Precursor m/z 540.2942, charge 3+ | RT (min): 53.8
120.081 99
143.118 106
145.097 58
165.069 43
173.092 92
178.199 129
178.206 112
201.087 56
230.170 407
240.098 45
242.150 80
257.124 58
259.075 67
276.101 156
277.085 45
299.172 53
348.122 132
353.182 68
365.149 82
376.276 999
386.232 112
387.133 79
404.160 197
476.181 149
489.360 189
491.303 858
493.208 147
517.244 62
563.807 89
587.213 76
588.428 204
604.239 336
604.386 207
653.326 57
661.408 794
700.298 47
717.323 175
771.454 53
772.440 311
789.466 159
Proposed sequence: AEM(ox)QQILQGLDK(tmt), probability 99%
Modified residues: oxidation on M3 and a TMT 6/10/11-plex tag on K12
Formula: C66[13C]4H120N17[15N]O23S
Theoretical neutral mass: 1617.8599 Da
Precursor error: +0.5 ppm
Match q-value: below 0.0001
Protein match: Argininosuccinate lyase (Asl, Q91YI0)
Residues: 58-69
Taxon: Mus musculus
Observed mass: 1617.861 Da
Order not fixed by the main ion series: A1-E2
Fragment ions:
mz,ion
173.092,a2
201.087,b2
230.170,intact tag
242.150,int(QI)
257.124,int(QQ)
259.075,int(EM(ox)-H2O)
276.101,int(M(ox)Q)
277.085,int(EM(ox))
299.172,int(LQG)
348.122,b3
376.276,y1
386.232,y5-H2O²⁺
404.160,int(M(ox)QQ)
476.181,b4
491.303,y2
517.244,int(M(ox)QQI)
587.213,b5-NH3
604.239,b5
604.386,y3
653.326,b6-CH4SO
661.408,y4
700.298,b6-NH3
717.323,b6
771.454,y5-H2O
772.440,y5-NH3
789.466,y5

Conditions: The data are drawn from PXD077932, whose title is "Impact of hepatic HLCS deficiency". The sample analysed here came from Mus musculus. Recorded for this sample: run type: fraction series; material: liver; genotype: Hlcs floxed; time: 24 h fasted; tmt mix: eGFP-injected control and iCre-injected Hlcs liver knockout; fraction: 14. Protease for the digest: trypsin. Setup: Orbitrap Fusion Lumos, HCD.